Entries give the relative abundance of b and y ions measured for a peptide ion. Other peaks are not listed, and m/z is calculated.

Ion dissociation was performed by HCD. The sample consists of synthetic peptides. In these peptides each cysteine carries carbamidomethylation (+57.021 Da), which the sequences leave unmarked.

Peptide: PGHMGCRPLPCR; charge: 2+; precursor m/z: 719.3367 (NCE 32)
175.119 [1000] = y1+; 292.140 [566] = b3+; 423.181 [180] = b4+; 432.202 [441] = y3+; 573.770 [222] = y9++
642.339 [827] = y5+; 670.810 [394] = y11++; 796.334 [407] = b7+; 1006.471 [394] = b9+; 1263.554 [246] = b11+

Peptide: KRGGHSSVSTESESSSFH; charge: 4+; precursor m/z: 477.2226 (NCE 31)
156.077 [1000] = y1+; 239.108 [41] = y4++; 268.656 [78] = b5++; 270.484 [5] = b8+++; 282.624 [76] = y5++
285.203 [7] = b2+; 299.495 [9] = b9+++; 303.145 [282] = y2+; 312.172 [76] = b6++; 333.177 [17] = b10+++
355.688 [157] = b7++; 376.191 [11] = b11+++; 390.177 [272] = y3+; 390.662 [15] = y7++; 405.222 [397] = b8++
448.216 [11] = b13+++; 448.738 [324] = b9++; 477.209 [735] = y4+; 499.262 [398] = b10++; 536.305 [70] = b5+
563.784 [619] = b11++; 564.241 [852] = y5+; 607.300 [275] = b12++; 623.337 [28] = b6+; 671.821 [104] = b13++
693.284 [130] = y6+; 710.369 [26] = b7+; 780.316 [173] = y7+; 809.438 [77] = b8+; 896.470 [13] = b9+

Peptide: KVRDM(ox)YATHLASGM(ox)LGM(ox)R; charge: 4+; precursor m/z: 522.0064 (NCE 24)
175.119 [100] = y1+; 246.634 [91] = y4++; 250.153 [63] = b4++; 320.151 [136] = y5++; 322.154 [58] = y2+
373.519 [251] = b9+++; 379.176 [619] = y3+; 392.178 [94] = y7++; 411.213 [528] = b10+++; 427.697 [151] = y8++
434.892 [1000] = b11+++; 463.903 [232] = b12+++; 482.910 [314] = b13+++; 484.239 [148] = y9++; 492.260 [469] = y4+
531.922 [581] = b14+++; 559.774 [968] = b9++; 569.617 [106] = b15+++; 616.316 [201] = b10++; 619.952 [68] = y16+++
651.835 [123] = b11++; 652.974 [447] = y17+++; 695.351 [103] = b12++; 696.317 [175] = y6+; 720.342 [64] = y13++
723.862 [210] = b13++; 783.349 [600] = y7+; 797.379 [259] = b14++; 854.386 [368] = y8+

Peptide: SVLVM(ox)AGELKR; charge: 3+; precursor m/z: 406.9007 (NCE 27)
175.119 [133] = y1+; 187.108 [524] = b2+; 300.192 [49] = b3+; 301.685 [16] = y5++; 303.214 [16] = y2+
337.203 [71] = y6++; 410.721 [969] = y7++; 416.298 [70] = y3+; 460.255 [789] = y8++; 516.797 [1000] = y9++
545.341 [59] = y4+; 566.331 [21] = y10++; 602.362 [371] = y5+; 673.399 [661] = y6+; 820.435 [544] = y7+
919.503 [22] = y8+

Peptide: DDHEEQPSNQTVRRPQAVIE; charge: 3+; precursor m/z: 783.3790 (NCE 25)
148.060 [55] = y1+; 261.145 [62] = y2+; 368.120 [429] = b3+; 497.163 [395] = b4+; 626.205 [233] = b5+
754.264 [280] = b6+; 797.937 [1000] = y14++; 861.966 [476] = y15++; 926.487 [847] = y16++; 991.008 [708] = y17++
1059.538 [26] = y18++

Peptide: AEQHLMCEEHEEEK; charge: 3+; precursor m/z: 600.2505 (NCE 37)
147.113 [1000] = y1+; 201.087 [834] = b2+; 276.155 [707] = y2+; 466.204 [398] = b4+; 534.241 [483] = y4+
579.289 [538] = b5+; 671.299 [737] = y5+; 929.385 [443] = y7+; 1089.415 [485] = y8+; 1128.445 [364] = b9+
1220.456 [387] = y9+; 1333.540 [320] = y10+

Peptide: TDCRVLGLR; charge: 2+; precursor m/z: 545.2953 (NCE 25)
175.119 [41] = y1+; 217.082 [4] = b2+; 288.203 [3] = y2+; 345.224 [8] = y3+; 357.243 [5] = y6++
437.258 [1000] = y7++; 458.309 [11] = y4+; 494.771 [5] = y8++; 533.214 [6] = b4+; 557.377 [11] = y5+
632.282 [3] = b5+; 745.366 [10] = b6+; 802.388 [8] = b7+; 915.472 [25] = b8+

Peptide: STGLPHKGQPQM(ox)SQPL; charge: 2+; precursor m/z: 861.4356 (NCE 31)
132.102 [20] = y1+; 189.087 [38] = b2+; 229.155 [1000] = y2+; 246.108 [165] = b3+; 357.213 [11] = y3+
359.193 [93] = b4+; 591.281 [16] = y5+; 593.304 [56] = b6+; 639.817 [61] = b12++; 682.343 [135] = y12++
683.333 [133] = b13++; 721.399 [76] = b7+; 747.362 [370] = b14++; 767.396 [12] = y14++; 778.421 [44] = b8+
795.888 [31] = b15++; 816.392 [121] = y7+; 906.479 [386] = b9+; 1129.567 [19] = y10+; 1131.591 [60] = b11+
1266.626 [12] = y11+; 1278.626 [21] = b12+; 1363.679 [63] = y12+; 1365.658 [49] = b13+; 1476.763 [16] = y13+
1493.717 [118] = b14+

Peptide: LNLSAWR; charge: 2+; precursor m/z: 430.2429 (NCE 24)
175.119 [54] = y1+; 228.134 [884] = b2+; 260.137 [4] = y4++; 316.679 [39] = y5++; 341.218 [111] = b3+
361.198 [102] = y2+; 373.701 [23] = y6++; 428.250 [17] = b4+; 432.235 [481] = y3+; 499.287 [4] = b5+
519.267 [830] = y4+; 632.352 [1000] = y5+; 685.367 [2] = b6+; 746.394 [373] = y6+

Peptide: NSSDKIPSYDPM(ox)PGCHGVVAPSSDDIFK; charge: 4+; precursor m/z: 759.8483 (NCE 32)
147.113 [561] = y1+; 202.082 [497] = b2+; 204.136 [78] = y3++; 289.114 [40] = b3+; 294.181 [834] = y2+
404.141 [273] = b4+; 407.265 [243] = y3+; 454.722 [374] = y8++; 522.292 [272] = y4+; 532.236 [316] = b5+
637.319 [95] = y5+; 645.320 [1000] = b6+; 724.351 [178] = y6+; 742.373 [93] = b7+; 766.364 [52] = y14++
811.383 [329] = y7+; 829.405 [97] = b8+; 843.401 [511] = y16++; 908.436 [954] = y8+; 965.445 [95] = y18++
979.473 [352] = y9+; 992.468 [124] = b9+; 1078.542 [296] = y10+; 1107.495 [183] = b10+; 1177.610 [79] = y11+
1234.631 [186] = y12+; 1371.690 [84] = y13+

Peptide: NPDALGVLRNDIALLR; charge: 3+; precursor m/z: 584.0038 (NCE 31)
175.119 [56] = y1+; 212.103 [86] = b2+; 288.203 [12] = y2+; 327.130 [25] = b3+; 398.167 [61] = b4+
401.287 [20] = y3+; 468.767 [7] = b9++; 472.324 [105] = y4+; 485.793 [45] = y8++; 511.251 [21] = b5+
542.335 [241] = y9++; 583.302 [9] = b11++; 585.408 [61] = y5+; 591.870 [86] = y10++; 620.380 [1000] = y11++
676.922 [347] = y12++; 700.435 [13] = y6+; 712.441 [439] = y13++; 769.954 [403] = y14++; 814.478 [24] = y7+
818.481 [81] = y15++

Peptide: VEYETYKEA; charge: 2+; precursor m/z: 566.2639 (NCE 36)
219.098 [23] = y2+; 229.118 [1000] = b2+; 347.193 [679] = y3+; 392.182 [61] = b3+; 510.256 [208] = y4+
521.224 [27] = b4+; 611.304 [264] = y5+; 740.346 [159] = y6+; 903.409 [180] = y7+; 1032.452 [62] = y8+

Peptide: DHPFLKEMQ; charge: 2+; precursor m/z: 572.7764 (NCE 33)
147.076 [248] = y1+; 253.093 [1000] = b2+; 278.117 [58] = y2+; 350.146 [19] = b3+; 407.159 [5] = y3+
434.222 [9] = b7++; 446.733 [49] = y7++; 497.214 [17] = b4+; 499.742 [9] = b8++; 515.263 [17] = y8++
535.254 [75] = y4+; 610.298 [20] = b5+; 648.339 [43] = y5+; 738.393 [5] = b6+; 795.407 [25] = y6+
867.436 [8] = b7+; 892.460 [154] = y7+; 998.476 [10] = b8+

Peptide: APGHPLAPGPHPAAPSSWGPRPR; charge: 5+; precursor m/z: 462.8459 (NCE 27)
169.097 [60] = b2+; 175.119 [29] = y1+; 226.119 [4] = b3+; 272.172 [34] = y2+; 287.161 [148] = b6++
322.679 [27] = b7++; 344.851 [4] = b11+++; 347.186 [27] = y9+++; 363.178 [49] = b4+; 370.865 [4] = y10+++
371.206 [4] = b8++; 377.202 [11] = b12+++; 384.717 [9] = y6++; 399.716 [19] = b9++; 400.881 [15] = b13+++
424.560 [8] = b14+++; 426.895 [336] = y12+++; 428.233 [11] = y7++; 448.243 [14] = b10++; 456.911 [16] = b15+++
460.230 [25] = b5+; 471.749 [23] = y8++; 472.581 [19] = y13+++; 504.932 [34] = y14+++; 516.772 [23] = b11++
520.275 [189] = y9++; 523.939 [86] = y15+++; 525.326 [6] = y4+; 555.794 [155] = y10++; 556.290 [1000] = y16+++
573.314 [104] = b6+; 579.969 [342] = y17+++; 591.312 [119] = y11++; 600.817 [15] = b13++; 617.664 [50] = y18+++
628.316 [15] = b20+++; 636.336 [12] = b14++; 639.839 [478] = y12++; 644.352 [40] = b7+; 650.015 [452] = y19+++
708.368 [18] = y13++; 756.895 [15] = y14++; 785.405 [19] = y15++; 798.426 [19] = b9+; 833.932 [78] = y16++
869.450 [20] = y17++; 925.992 [7] = y18++